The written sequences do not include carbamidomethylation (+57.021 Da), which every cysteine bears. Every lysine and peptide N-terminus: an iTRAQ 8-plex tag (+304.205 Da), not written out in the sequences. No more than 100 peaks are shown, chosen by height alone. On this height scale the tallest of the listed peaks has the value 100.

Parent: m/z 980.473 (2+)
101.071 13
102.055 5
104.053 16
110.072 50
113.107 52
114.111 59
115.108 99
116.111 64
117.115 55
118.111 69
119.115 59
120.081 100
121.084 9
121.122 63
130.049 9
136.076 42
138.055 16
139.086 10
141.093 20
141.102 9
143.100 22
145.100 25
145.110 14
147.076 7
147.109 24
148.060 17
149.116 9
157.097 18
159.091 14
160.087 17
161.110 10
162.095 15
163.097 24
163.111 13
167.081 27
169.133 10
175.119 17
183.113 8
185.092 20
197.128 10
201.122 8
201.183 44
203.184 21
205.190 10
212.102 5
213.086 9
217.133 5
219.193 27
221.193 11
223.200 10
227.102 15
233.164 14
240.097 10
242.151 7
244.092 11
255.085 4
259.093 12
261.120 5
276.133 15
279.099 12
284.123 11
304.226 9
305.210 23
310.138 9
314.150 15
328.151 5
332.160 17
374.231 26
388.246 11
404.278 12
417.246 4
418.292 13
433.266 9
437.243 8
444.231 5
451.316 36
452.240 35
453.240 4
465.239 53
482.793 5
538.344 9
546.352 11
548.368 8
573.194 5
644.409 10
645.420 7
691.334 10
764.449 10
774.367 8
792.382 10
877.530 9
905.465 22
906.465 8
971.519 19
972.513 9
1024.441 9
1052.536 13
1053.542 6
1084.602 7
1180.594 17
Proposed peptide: CPETLFQPSFIGME
Estimated probability: 0.85
Bond coverage: 8 of 13
Observed mass: 1958.931 Da
Peptide ends: one end was not made by the enzyme
Order not shown by the fragments: P2-E3, P8-G12
Peak annotations: [(101.071, "imm Q"), (102.055, "imm E"), (104.053, "imm M"), (113.107, "reporter"), (114.111, "reporter"), (115.108, "reporter"), (116.111, "reporter"), (117.115, "reporter"), (118.111, "reporter"), (119.115, "reporter"), (121.122, "reporter"), (130.049, "y(1)-H2O"), (148.060, "y(1)"), (279.099, "y(2)"), (305.210, "cleaved tag"), (437.243, "a(1)"), (465.239, "b(1)"), (691.334, "b(3)"), (774.367, "b(4)-H2O"), (792.382, "b(4)"), (905.465, "b(5)"), (906.465, "b(5)+i"), (1052.536, "b(6)"), (1053.542, "b(6)+i"), (1180.594, "b(7)")]

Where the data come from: Organism(s): Homo sapiens. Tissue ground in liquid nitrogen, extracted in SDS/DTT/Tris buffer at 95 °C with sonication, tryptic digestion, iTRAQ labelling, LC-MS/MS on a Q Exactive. The sample: material: uterosacral ligament connective tissue. Digested with trypsin. Instrument: Q Exactive.